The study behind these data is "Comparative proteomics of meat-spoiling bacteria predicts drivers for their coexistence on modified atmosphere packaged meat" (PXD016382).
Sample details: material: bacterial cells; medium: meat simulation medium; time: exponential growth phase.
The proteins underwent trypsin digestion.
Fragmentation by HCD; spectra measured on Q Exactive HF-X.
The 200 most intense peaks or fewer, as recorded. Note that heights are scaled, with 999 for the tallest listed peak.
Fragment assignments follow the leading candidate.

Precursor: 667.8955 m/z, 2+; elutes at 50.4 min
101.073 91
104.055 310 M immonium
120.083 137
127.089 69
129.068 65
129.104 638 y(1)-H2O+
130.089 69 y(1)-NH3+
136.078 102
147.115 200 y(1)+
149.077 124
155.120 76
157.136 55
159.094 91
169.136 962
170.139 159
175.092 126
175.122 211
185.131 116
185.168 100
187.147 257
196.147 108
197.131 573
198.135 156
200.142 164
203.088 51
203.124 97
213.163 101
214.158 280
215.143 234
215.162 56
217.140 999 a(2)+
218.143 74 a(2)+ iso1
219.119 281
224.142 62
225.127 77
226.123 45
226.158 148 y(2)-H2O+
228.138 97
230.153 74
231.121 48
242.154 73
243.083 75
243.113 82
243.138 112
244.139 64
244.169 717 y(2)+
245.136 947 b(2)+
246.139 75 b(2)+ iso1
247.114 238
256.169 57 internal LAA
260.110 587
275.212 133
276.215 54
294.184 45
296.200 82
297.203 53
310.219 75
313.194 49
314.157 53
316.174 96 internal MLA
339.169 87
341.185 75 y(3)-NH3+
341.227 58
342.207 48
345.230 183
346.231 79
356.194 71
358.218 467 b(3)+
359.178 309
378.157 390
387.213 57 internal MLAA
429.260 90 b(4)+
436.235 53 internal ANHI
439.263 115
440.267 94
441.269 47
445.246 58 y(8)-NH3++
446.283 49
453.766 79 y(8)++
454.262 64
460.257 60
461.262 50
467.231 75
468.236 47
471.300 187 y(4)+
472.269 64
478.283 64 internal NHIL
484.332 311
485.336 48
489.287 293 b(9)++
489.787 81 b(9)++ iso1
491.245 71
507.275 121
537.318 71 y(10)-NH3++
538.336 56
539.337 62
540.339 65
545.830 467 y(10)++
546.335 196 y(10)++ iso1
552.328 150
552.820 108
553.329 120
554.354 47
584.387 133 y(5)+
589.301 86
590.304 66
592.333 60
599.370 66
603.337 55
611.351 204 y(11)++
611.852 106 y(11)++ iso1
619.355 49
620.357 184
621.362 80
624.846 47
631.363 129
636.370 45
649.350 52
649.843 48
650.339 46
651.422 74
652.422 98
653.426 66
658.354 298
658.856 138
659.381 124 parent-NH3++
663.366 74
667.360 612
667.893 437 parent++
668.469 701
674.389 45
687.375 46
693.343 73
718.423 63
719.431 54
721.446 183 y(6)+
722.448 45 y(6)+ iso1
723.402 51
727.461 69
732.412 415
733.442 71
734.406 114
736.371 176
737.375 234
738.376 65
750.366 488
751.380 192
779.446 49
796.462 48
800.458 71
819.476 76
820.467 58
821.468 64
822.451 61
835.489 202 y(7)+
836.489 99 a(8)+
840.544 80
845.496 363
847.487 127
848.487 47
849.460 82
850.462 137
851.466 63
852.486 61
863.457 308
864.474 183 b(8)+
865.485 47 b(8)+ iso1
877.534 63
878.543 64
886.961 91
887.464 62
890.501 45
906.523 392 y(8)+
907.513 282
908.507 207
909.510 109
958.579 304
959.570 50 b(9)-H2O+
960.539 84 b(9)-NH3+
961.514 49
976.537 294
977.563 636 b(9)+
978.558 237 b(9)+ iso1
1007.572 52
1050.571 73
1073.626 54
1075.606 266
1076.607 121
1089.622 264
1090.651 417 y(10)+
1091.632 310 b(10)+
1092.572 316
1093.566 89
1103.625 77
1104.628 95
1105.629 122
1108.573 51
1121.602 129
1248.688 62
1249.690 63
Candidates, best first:
#1 LMLAANHILNPK | 99%
PTMs: none; Molecular formula: C60H103N17O15S; Monoisotopic mass: 1333.7540 Da; Precursor error: +16.8 ppm; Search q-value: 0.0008; From protein: DNA-directed RNA polymerase subunit beta' (rpoC, P77839); Residues: 472-483; Species: Brochothrix thermosphacta; Observed mass: 1333.776 Da; Cleavage: one end was not made by the enzyme